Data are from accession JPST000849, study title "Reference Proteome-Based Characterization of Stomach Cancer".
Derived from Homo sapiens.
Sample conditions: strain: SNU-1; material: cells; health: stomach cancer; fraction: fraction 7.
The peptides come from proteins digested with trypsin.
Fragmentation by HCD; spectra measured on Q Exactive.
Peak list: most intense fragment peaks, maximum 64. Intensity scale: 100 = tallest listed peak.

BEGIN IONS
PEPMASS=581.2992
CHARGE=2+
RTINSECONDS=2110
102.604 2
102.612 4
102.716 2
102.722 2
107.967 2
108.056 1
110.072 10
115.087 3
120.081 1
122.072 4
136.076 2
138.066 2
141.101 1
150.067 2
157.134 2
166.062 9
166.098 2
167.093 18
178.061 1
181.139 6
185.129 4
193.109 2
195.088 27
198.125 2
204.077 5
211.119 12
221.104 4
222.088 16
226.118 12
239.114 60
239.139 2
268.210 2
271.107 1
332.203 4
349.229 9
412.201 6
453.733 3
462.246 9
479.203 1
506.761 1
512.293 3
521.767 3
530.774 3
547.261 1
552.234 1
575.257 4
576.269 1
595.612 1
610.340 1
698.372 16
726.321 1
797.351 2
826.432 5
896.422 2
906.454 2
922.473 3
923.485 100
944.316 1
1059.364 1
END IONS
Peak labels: 181.14: y1, 349.23: y3, 512.29: y4, 698.37: y5, 826.43: y6, 923.49: y7, 462.25: y7^2, 530.77: y8^2, 239.11: b2, 332.20: y3-NH3, 906.45: y7-NH3, 453.73: y7-NH3^2, 221.10: b2-H2O, 211.12: a2, 198.13: int(PQ-CO), 226.12: int(PQ), 412.20: int(PQW), 110.07: immonium H, 136.08: immonium Y
Sequence: THPQWYPAR[Label:13C(6)]
Match probability: 0.99
Precursor mass error: +1.4 ppm | Matched intensity: 65% | Bonds covered: 7 of 8 | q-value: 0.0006 | Taxon: Homo sapiens | Observed mass: 1160.584 Da | Residues the ladder does not order: P7-A8